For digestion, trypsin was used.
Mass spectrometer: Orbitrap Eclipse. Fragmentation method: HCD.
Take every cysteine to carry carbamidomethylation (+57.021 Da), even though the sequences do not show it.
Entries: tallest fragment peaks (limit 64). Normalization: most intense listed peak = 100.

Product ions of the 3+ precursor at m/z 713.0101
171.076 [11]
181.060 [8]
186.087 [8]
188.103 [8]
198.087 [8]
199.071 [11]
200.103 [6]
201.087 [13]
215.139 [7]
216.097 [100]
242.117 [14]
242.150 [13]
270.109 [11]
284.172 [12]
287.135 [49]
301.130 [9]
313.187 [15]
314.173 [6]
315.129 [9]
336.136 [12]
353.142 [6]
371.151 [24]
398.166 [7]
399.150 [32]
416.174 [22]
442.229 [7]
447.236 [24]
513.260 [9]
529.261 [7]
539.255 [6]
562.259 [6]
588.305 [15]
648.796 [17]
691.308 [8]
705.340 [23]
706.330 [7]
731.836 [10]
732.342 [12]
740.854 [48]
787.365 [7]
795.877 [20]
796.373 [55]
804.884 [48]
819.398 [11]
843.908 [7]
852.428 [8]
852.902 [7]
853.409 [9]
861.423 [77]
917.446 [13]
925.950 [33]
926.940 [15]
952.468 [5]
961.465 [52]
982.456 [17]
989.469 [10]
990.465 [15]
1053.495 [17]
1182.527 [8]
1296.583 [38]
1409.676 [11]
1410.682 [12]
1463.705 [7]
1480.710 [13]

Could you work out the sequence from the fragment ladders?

Precursor: m/z 713.0101; charge: 3+; neutral mass: 2136.008 Da.

In the y series, reading runs from the C-terminus and begins at water plus a proton (19.018):
y2 284.172: +265.154 = a gap that may be H + K (this step gives no order)
y3 447.236: +163.064 = Y
y4 562.259: +115.023 = D
y5 691.308: +129.049 = E
y6 819.398: +128.090 = K
y7 982.456: +163.058 = Y
y8 1053.495: +71.039 = A
y9 1182.527: +129.032 = E
y10 1296.583: +114.056 = N
y11 1409.676: +113.093 = L/I
y12 1480.710: +71.034 = A
Subtracting the last y ion from MH+: 656.31 = a gap, not read here

The b-ion series, read from the N-terminus, with a start of 1.007 (one proton):
b2 216.097: +215.090 = a gap that may be N + T, or Q + S (this step gives no order)
b3 287.135: +71.038 = A
b4 416.174: +129.039 = E
b5 529.261: +113.087 = L/I

Across the two ladders, b 529.261 to the complement of y 1480.710: 128.05 = Q

Together the steps give {215.090}AELQALNEAYKEDY{265.154}, with each open stretch written as its mass. Leu and Ile weigh the same, so both are written L.

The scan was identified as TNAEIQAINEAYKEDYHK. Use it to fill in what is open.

TN weighs 215.091, for the gap of 215.090.
HK weighs 265.154, for the gap of 265.154.
Calculated mass 2136.012 Da; observed 2136.008 Da.

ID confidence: high, 99%
Assigned peaks:
* 186.087 = internal NA
* 188.103 = a2
* 198.087 = b2-H2O
* 199.071 = b2-NH3
* 200.103 = internal QA
* 201.087 = internal AE
* 216.097 = b2
* 242.150 = internal IQ
* 270.109 = b3-NH3
* 284.172 = y2
* 287.135 = b3
* 301.130 = internal YH
* 313.187 = internal IQA
* 314.173 = internal AEI
* 315.129 = internal NAE
* 398.166 = b4-H2O
* 399.150 = b4-NH3
* 416.174 = b4
* 442.229 = internal AEIQ
* 447.236 = y3
* 529.261 = b5
* 562.259 = y4
* 648.796 = y10 2+
* 691.308 = y5
* 705.340 = y11 2+
* 732.342 = y12-NH3 2+
* 740.854 = y12 2+
* 795.877 = y13-H2O 2+
* 796.373 = y13-NH3 2+
* 804.884 = y13 2+
* 819.398 = y6
* 852.428 = y14-H2O 2+
* 852.902 = y14-NH3 2+
* 853.409 = y14-NH3 2+ isotope
* 861.423 = y14 2+
* 917.446 = y15-NH3 2+
* 925.950 = y15 2+
* 952.468 = y16-H2O 2+
* 961.465 = y16 2+
* 982.456 = y7
* 1053.495 = y8
* 1182.527 = y9
* 1296.583 = y10
* 1409.676 = y11
* 1410.682 = y11 isotope
* 1480.710 = y12